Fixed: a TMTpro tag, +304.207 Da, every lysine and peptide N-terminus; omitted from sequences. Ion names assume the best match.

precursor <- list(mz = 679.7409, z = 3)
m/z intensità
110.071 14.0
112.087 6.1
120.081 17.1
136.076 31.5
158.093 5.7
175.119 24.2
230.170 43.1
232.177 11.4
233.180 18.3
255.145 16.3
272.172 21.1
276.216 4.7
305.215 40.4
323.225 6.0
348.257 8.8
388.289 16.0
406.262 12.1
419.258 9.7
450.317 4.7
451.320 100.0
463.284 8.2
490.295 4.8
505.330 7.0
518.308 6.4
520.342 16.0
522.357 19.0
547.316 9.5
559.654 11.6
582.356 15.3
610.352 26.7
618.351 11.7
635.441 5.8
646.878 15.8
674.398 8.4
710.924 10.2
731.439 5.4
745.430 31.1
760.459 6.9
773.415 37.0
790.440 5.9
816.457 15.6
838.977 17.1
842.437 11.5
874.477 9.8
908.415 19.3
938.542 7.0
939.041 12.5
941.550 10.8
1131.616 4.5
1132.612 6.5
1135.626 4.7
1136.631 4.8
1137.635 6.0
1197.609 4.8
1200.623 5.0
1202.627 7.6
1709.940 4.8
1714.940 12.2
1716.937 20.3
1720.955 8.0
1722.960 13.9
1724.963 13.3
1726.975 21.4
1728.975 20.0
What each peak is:
175.119 y1 +R
272.172 y2 +P
518.308 y4 +FV
674.398 y6 +GV
745.430 y7 +A
874.477 y8 +E
419.258 b1 +N
547.316 b2 +Q
618.351 b3 +A
731.439 b4 +L
710.924 b8²⁺
760.459 b9²⁺ +V
158.093 y1-NH3
255.145 y2-NH3
112.087 immonium R-NH3
120.081 immonium F
305.215 tag ion
Rank 1: NQALKEAGVFVPR, probability 99%
Modified residues: only the fixed ones; Molecular formula: C80[13C]14H155N21[15N]4O24; Monoisotopic mass: 2036.2028 Da; Share of listed intensity explained: 26%; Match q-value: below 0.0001; Measured neutral mass: 2036.201 Da

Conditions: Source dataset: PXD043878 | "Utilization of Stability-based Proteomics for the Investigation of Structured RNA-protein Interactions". This one is from Homo sapiens. Sample conditions: strain: LNCaP; material: nuclear lysate. The protein sample was treated with trypsin for digestion. Precursors were fragmented using HCD; instrument: Orbitrap Exploris 480.